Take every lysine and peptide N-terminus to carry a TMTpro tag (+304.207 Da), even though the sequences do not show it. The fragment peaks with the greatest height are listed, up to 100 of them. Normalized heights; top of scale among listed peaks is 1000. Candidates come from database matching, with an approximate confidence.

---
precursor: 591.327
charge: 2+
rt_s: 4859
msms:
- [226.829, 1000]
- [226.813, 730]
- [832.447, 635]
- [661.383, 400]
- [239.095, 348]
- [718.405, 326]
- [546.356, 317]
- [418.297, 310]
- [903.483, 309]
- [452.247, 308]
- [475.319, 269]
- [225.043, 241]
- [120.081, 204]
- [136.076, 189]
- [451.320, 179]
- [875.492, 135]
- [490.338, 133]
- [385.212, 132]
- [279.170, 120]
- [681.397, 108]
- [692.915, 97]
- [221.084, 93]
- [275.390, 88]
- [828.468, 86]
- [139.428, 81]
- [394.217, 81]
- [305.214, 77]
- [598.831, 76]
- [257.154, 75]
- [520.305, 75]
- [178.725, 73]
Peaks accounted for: immonium F 120.081, y2 279.170, whole tag 305.214, b1 418.297, b2 475.319, b3 546.356, b4 661.383, b5 718.405, b6 832.447, a7 875.492, b7 903.483
First choice: LGADGNALF
Chance of being right: 0.99
Formula: C47[13C]7H85N11[15N]2O16; Matched intensity: 43%; Bonds covered: 7 of 8; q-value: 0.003

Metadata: The proteins underwent trypsin digestion. The spectra were recorded on Orbitrap Fusion Lumos.